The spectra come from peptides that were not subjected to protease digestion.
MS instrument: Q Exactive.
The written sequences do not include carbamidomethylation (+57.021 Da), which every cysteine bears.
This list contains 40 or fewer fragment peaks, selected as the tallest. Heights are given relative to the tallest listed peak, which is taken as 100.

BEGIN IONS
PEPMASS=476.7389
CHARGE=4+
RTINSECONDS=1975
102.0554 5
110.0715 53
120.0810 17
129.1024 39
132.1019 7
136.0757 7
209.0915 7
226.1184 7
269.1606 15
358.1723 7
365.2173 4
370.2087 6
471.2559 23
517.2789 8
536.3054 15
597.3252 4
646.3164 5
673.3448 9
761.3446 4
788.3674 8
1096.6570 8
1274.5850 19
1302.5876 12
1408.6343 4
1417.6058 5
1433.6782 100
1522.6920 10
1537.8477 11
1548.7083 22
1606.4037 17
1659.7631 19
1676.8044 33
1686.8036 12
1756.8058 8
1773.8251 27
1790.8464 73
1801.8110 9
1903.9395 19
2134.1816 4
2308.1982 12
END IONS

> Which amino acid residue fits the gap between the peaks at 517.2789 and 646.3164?
The gap equals 129.0375 and corresponds to glutamate (E), which has a residue mass of 129.0426.

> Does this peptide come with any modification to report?
Modifications to report: none.

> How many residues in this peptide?
Number of residues: 15.

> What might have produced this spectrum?
1. INKDIRCKDDEFTHL 99%

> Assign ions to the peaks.
132.1019	y1
269.1606	y2
370.2087	y3
517.2789	y4
646.3164	y5
761.3446	y6
1433.6782	y11
1548.7083	y12
1676.8044	y13
1790.8464	y14
471.2559	b4
1302.5876	y10-H2O
1773.8251	y14-NH3
1903.9395	p
358.1723	internal-NKD
102.0554	immonium E
110.0715	immonium H
120.0810	immonium F

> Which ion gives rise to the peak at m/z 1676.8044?
The peak at m/z 1676.8044 comes from y13, that is, the last 13 residues (KDIRCKDDEFTHL), charge 1+.

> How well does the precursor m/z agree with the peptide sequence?
Compared with the calculated m/z (476.7387), the error amounts to +0.4 ppm.

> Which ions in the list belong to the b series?
b4.

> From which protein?
Calreticulin (Calr, P14211), residues 157 to 171.